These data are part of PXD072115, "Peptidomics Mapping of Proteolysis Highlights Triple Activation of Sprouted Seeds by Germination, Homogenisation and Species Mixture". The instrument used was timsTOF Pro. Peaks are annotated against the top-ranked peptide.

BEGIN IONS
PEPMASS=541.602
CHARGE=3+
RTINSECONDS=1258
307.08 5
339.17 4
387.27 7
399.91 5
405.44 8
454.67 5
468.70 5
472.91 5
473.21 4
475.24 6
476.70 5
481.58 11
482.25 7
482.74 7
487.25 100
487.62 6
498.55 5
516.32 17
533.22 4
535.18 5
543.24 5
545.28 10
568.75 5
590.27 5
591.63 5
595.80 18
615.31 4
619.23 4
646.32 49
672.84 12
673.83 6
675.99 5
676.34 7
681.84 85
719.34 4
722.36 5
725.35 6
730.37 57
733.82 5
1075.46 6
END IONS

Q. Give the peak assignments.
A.
- y3 +VLR, 387.27
- y4 +E, 516.32
- y9 2+, 545.28
- y10 2+ +T, 595.80
- y11 2+ +T, 646.32
- y12 2+ +A, 681.84
- y13 2+ +P, 730.37
- y13 3+, 487.25
- y12-H2O 2+, 672.84

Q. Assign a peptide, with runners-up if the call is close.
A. YPATTGRNMDEVLR
Confidence: 99%